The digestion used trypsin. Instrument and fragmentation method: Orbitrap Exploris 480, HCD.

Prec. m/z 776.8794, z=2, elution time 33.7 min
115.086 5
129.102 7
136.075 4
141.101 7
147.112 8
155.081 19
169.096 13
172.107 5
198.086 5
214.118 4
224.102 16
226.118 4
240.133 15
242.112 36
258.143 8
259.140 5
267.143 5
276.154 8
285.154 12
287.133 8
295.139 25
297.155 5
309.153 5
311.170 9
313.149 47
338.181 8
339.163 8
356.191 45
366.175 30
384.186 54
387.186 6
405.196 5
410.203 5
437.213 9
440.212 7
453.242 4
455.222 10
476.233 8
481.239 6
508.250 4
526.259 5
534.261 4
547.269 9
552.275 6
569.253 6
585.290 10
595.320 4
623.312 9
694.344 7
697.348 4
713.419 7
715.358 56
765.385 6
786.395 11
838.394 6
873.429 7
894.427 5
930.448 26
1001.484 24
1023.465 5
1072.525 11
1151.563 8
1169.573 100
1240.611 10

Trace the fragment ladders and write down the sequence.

The uncharged mass of the precursor at m/z 776.8794 (2+) is 1551.744 Da.

Series: y; read from: C-terminus; start: water plus a proton (19.018):
y1 147.112: +128.094 = K
y2 276.154: +129.042 = E
y3 405.196: +129.042 = E
y4 476.233: +71.037 = A
y5 547.269: +71.036 = A
y7 715.358: +168.089 = a gap that fits A + P (order open)
y8 786.395: +71.037 = A
y9 873.429: +87.034 = S
y10 930.448: +57.019 = G
y11 1001.484: +71.036 = A
y12 1072.525: +71.041 = A
y13 1169.573: +97.048 = P
y14 1240.611: +71.038 = A
Subtract the last y ion from the whole peptide (MH+): 312.14 = an unread stretch

b fragments, read from the N-terminus, starting with one proton (1.007):
b2 155.081: +154.074 = a gap that fits G + P (order open)
b3 242.112: +87.031 = S
b4 313.149: +71.037 = A
b5 384.186: +71.037 = A
b6 481.239: +97.053 = P
b7 552.275: +71.036 = A
b8 623.312: +71.037 = A
b 838.394: +215.082 = a gap that fits N + T, or Q + S (order open)

These steps get as far as [154.074 Da]SAAPAAGSA[168.089 Da]AAEEK, leaving the gaps open.

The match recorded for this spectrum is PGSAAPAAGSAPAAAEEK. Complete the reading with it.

- PG: calculated 154.074, observed 154.074
- PA: calculated 168.090, observed 168.089
The whole peptide comes to 1551.753 Da, against 1551.744 measured.

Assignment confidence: 0.99
Fragment annotation: 147.112 = y1; 276.154 = y2; 405.196 = y3; 476.233 = y4; 547.269 = y5; 715.358 = y7; 786.395 = y8; 873.429 = y9; 437.213 = y9²⁺; 930.448 = y10; 1001.484 = y11; 1072.525 = y12; 1169.573 = y13; 585.290 = y13²⁺; 1240.611 = y14; 155.081 = b2; 242.112 = b3; 313.149 = b4; 384.186 = b5; 481.239 = b6; 552.275 = b7; 623.312 = b8; 838.394 = b11; 129.102 = y1-H2O; 258.143 = y2-H2O; 387.186 = y3-H2O; 697.348 = y7-H2O; 1151.563 = y13-H2O; 224.102 = b3-H2O; 295.139 = b4-H2O; 366.175 = b5-H2O; 534.261 = b7-H2O; 214.118 = a3; 285.154 = a4; 356.191 = a5; 453.242 = a6; 595.320 = a8; 141.101 = AP-CO internal; 169.096 = AP internal; 240.133 = AAP internal; 287.133 = GSAA internal; 297.155 = PAAG internal; 311.170 = AAPA internal; 440.212 = PAAAE internal; 455.222 = PAAGSA internal; 569.253 = PAAAEE internal